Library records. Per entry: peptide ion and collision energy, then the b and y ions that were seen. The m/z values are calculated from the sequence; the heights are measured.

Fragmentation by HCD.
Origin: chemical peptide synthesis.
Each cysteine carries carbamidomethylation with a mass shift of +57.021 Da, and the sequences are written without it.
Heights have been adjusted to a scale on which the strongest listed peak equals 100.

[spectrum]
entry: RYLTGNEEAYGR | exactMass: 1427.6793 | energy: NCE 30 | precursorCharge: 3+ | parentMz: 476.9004
M/Z,INTENSITY,ion
466.2408,100,y4
395.2037,62,y3
595.2834,46,y5
705.3679,43,b6
433.2558,32,b3
232.1404,30,y2
591.3250,29,b5
834.4105,27,b7
534.3035,25,b4
724.3260,12,y6
175.1190,11,y1
320.1717,9,b2
417.7089,7,b7²⁺
963.4531,6,b8
198.1055,3,y3²⁺
233.6241,3,y4²⁺
1034.4901,2,b9
838.3690,2,y7
482.2302,1,b8²⁺
353.1876,1,b6²⁺
267.6554,1,b4²⁺
895.3904,1,y8

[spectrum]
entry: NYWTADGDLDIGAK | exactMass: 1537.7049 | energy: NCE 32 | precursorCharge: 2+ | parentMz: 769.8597
M/Z,INTENSITY,ion
1075.5266,100,y11
147.1128,70,y1
1261.6060,52,y12
388.2554,48,y4
974.4789,40,y10
464.1928,32,b3
275.1714,32,y3
278.1135,29,b2
788.4149,26,y8
903.4418,26,y9

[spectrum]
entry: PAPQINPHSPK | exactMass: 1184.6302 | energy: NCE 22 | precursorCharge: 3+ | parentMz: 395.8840
M/Z,INTENSITY,ion
509.2774,100,y9²⁺
169.0972,25,b2
544.7960,15,y10²⁺
565.3093,13,y5
394.2085,11,b4
396.7218,9,y7²⁺
283.1583,6,y5²⁺
792.4363,5,y7
507.2926,5,b5
331.1976,4,y3
679.3522,4,y6
244.1656,3,y2
147.1128,3,y1
468.2565,2,y4
920.4948,1,y8

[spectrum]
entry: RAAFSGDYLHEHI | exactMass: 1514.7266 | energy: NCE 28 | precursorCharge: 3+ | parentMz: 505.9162
M/Z,INTENSITY,ion
705.3315,100,b7
535.2623,71,y4
692.8233,54,b12²⁺
406.2085,42,y6²⁺
868.3948,40,b8
624.2938,38,b11²⁺
648.3464,32,y5
269.1608,31,y2
268.1348,27,y4²⁺
446.2510,27,b4
132.1019,22,y1
590.3045,20,b6
559.7725,20,b10²⁺
324.6768,19,y5²⁺
398.2034,18,y3
981.4789,16,b9
299.1826,13,b3
492.2327,12,y8²⁺
533.2831,11,b5
811.4097,11,y6
463.7220,10,y7²⁺
983.4581,7,y8
353.1694,7,b7²⁺
535.7487,6,y9²⁺
926.4366,5,y7
1247.5803,5,b11
680.3200,4,y12²⁺
434.7010,3,b8²⁺
491.2431,3,b9²⁺
267.1452,2,b5²⁺
1118.5377,2,b10
1070.4901,2,y9
295.6559,1,b6²⁺
228.1455,1,b2

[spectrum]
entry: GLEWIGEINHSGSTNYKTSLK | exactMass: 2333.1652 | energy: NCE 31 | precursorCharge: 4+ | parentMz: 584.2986
M/Z,INTENSITY,ion
579.2918,100,y16³⁺
868.4341,84,y16²⁺
171.1128,56,b2
616.9865,47,y17³⁺
300.1554,30,b3
924.9761,21,y17²⁺
718.8600,17,y13²⁺
775.4021,16,y14²⁺
147.1128,16,y1
661.8386,14,y12²⁺
486.2347,12,b4
593.3091,10,y11²⁺
517.2705,10,y14³⁺
448.2766,9,y4
839.9234,9,y15²⁺
1185.6110,7,y11
576.3715,6,y5
679.0129,6,y18³⁺
560.2847,5,y15³⁺
739.4349,5,y6
479.5758,5,y13³⁺
549.7931,5,y10²⁺
347.2289,4,y3
477.7664,4,y8²⁺
599.3188,4,b5
1098.5790,4,y10
521.2824,4,y9²⁺
853.4778,3,y7
260.1969,3,y2
427.2425,3,y7²⁺
954.5255,3,y8
370.2211,2,y6²⁺

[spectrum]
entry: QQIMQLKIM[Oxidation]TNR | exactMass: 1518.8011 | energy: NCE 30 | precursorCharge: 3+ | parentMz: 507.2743
M/Z,INTENSITY,ion
575.8072,100,y9²⁺
632.3492,50,y10²⁺
650.3290,44,y5
446.2577,35,y7²⁺
510.2870,33,y8²⁺
537.2449,23,y4
389.7156,22,y6²⁺
778.4240,22,y6
390.2096,19,y3
891.5081,12,y7
257.1244,9,b2
696.3785,6,y11²⁺
1019.5667,6,y8
325.6682,3,y5²⁺
175.1190,3,y1
289.1619,2,y2

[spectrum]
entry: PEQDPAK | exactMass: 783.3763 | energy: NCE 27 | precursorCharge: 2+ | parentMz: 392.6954
M/Z,INTENSITY,ion
315.2027,100,y3
470.1881,64,b4
147.1128,34,y1
687.3308,34,y6
227.1026,16,b2
558.2882,13,y5

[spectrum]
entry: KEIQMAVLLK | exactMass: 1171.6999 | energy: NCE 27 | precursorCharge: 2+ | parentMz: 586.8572
M/Z,INTENSITY,ion
915.5696,100,y8
1044.6122,93,y9
913.5176,78,b8
147.1128,71,y1
260.1969,61,y2
800.4335,55,b7
802.4855,51,y7
1026.6016,45,b9
674.4269,37,y6
373.2809,36,y3
371.2289,27,b3
543.3865,20,y5
701.3651,17,b6
258.1448,17,b2
472.3493,13,y4
400.7204,11,b7²⁺
457.2624,9,b8²⁺
630.3279,9,b5
351.1862,7,b6²⁺
499.2875,6,b4
458.2884,5,y8²⁺
513.8044,2,b9²⁺
401.7464,1,y7²⁺

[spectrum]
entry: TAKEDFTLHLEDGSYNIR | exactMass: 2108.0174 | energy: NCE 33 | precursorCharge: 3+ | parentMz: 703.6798
M/Z,INTENSITY,ion
1066.5164,100,y9
953.4323,97,y8
709.3572,94,y12²⁺
709.3628,94,y6
824.3897,59,y7
602.2913,51,y10²⁺
904.9261,47,y15²⁺
1203.5753,46,y10
175.1190,40,y1
968.9736,26,y16²⁺
906.4567,25,b8
840.4048,21,y14²⁺
173.0921,18,b2
522.2615,17,b9²⁺
430.2296,16,b4
782.8914,14,y13²⁺
545.2566,10,b5
1316.6593,9,y11
658.8333,8,y11²⁺
565.3093,7,y4
402.2459,6,y3
301.1870,6,b3
692.3250,6,b6
643.3248,5,b11²⁺
652.3413,5,y5
288.2030,5,y2